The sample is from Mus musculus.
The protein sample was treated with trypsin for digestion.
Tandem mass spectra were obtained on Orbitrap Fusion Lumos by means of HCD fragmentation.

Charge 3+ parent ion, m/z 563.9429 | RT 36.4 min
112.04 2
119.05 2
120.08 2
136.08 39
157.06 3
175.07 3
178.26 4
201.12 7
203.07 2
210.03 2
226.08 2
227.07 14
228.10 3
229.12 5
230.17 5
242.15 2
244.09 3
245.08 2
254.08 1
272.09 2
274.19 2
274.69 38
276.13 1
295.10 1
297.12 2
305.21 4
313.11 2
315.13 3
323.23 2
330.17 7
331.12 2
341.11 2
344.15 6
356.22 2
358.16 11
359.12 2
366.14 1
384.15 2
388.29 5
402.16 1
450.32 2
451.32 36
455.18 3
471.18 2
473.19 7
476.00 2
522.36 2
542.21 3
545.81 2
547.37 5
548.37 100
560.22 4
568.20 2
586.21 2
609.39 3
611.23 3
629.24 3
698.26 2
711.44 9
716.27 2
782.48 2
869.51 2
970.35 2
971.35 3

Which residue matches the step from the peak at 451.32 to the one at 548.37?
The distance between the peaks is 97.05, which fits the residue mass of proline (P), 97.05.

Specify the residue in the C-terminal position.
K = lysine.

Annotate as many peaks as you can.
548.37 y2, 136.08 Y immonium, 274.69 y2^2+, 451.32 y1, 227.07 b2-18, 358.16 b3, 711.44 y3, 473.19 b4, 201.12 internal-DL-28, 330.17 a3, 344.15 internal-DLD, 229.12 internal-DL, 560.22 b5, 305.21 tag ion, 157.06 internal-SS-18, 455.18 b4-18, 629.24 b6-18, 175.07 internal-SS, 542.21 b5-18, 782.48 y4, 716.27 b7-18, 203.07 internal-DS, 245.08 b2, 356.22 y3^2+, 869.51 y5

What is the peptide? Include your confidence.
[Acetyl]-SDLDSSSSSAYPK[TMTpro]
Estimated confidence: 0.99

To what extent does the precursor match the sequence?
The m/z calculates to 563.9428, so the error is +0.2 ppm.

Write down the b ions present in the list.
b2, b3, b4 and b5.